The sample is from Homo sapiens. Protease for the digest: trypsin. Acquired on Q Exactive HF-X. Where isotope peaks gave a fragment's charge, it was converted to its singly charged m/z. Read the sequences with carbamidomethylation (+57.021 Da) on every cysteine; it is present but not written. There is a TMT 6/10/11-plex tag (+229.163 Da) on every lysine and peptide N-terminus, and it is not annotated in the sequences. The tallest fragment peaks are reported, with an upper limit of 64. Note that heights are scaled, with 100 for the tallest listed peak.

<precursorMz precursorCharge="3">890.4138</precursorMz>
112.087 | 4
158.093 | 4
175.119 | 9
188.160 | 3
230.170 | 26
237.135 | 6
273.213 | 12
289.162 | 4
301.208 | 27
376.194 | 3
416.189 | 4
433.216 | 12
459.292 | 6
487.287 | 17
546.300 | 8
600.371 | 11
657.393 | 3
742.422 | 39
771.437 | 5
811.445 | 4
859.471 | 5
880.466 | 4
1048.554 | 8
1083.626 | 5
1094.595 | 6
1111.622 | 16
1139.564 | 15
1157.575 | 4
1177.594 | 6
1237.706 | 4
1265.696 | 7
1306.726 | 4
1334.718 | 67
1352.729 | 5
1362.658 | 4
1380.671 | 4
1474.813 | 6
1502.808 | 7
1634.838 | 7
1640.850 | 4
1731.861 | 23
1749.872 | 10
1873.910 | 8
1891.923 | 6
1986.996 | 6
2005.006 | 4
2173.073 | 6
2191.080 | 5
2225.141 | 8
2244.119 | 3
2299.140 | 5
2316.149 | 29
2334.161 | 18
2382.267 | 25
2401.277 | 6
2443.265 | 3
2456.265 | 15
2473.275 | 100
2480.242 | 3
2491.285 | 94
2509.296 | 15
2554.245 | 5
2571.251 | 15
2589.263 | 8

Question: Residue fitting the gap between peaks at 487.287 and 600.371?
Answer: Here the gap is 113.084, a match for leucine or isoleucine (L/I) with its residue mass of 113.084.

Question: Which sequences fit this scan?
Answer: AWLGGGSPRPGS(+79.97)PACS(+79.97)PVLGSGGR (98%)

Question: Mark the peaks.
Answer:
R-NH3 immonium	112.087
y1-NH3	158.093
y1	175.119
intact tag	230.170
a1	273.213
y3	289.162
b1	301.208
y4	376.194
y5-NH3	416.189
y5	433.216
a2	459.292
b2	487.287
y6	546.300
b3	600.371
b4	657.393
y8	742.422
b6	771.437
y9-H3PO4	811.445
a9	1083.626
b9-NH3	1094.595
b9	1111.622
y12-H3PO4	1139.564
a11	1237.706
b11	1265.696
b12-H3PO4	1334.718
b14-H3PO4	1502.808

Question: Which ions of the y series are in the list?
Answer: y1, y3, y4, y5, y6 and y8.